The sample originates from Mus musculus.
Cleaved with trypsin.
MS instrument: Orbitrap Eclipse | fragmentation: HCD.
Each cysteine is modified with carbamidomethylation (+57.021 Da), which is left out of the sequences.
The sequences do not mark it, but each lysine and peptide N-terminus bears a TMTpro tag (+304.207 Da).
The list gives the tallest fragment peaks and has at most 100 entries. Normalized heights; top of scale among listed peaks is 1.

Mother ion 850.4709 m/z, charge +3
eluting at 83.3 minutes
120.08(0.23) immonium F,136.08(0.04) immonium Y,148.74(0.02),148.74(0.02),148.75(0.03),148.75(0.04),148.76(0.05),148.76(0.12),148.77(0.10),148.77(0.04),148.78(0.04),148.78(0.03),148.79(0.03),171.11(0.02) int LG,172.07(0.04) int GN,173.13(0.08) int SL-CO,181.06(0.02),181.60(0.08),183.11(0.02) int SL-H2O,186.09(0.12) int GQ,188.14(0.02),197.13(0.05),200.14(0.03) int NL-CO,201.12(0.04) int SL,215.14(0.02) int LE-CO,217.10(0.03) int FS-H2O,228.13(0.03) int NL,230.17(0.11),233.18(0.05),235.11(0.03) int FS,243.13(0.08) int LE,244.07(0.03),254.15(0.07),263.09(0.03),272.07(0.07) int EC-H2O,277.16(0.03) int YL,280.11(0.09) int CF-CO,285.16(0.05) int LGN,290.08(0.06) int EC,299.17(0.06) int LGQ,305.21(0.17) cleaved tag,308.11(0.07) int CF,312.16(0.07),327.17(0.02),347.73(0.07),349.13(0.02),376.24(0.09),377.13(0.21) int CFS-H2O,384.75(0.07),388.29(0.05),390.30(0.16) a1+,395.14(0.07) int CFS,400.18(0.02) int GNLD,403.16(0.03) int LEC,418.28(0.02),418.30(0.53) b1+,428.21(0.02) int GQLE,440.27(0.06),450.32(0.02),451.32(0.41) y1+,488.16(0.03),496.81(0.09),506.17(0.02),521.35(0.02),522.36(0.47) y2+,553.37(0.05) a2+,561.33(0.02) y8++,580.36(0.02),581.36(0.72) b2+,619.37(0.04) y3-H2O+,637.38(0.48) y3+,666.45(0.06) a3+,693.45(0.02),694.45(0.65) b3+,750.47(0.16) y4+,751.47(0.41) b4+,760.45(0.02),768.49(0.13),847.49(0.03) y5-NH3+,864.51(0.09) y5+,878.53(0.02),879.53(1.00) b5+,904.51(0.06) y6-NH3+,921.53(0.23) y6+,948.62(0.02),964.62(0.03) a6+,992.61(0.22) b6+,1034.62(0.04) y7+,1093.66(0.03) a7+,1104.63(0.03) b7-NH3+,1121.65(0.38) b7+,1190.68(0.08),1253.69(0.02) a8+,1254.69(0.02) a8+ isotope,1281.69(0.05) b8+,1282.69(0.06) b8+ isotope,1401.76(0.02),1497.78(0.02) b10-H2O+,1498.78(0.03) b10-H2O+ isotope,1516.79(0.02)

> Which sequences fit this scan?
  IYLGQLECFSLGNLDAK, 0.99

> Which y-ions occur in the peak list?
y1, y2, y3, y4, y5, y6, y7 and y8.

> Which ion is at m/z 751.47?
Ion: b4+. m/z: 751.47. Corresponds to the first 4 residues (IYLG), charge 1+.